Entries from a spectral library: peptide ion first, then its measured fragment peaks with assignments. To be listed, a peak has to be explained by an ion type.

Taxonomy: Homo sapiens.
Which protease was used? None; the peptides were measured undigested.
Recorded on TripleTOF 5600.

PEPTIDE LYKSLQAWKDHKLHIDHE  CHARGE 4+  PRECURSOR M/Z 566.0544
110.072 33 H immonium
136.076 100 Y immonium
249.157 10 a2
285.121 17 y2
513.230 12 y4
650.293 13 y5
891.488 10 y7
1028.518 7 y8
1656.830 12 y13
1769.908 7 y14
1856.955 7 y15
1984.995 22 y16
ID confidence: almost certain, 99%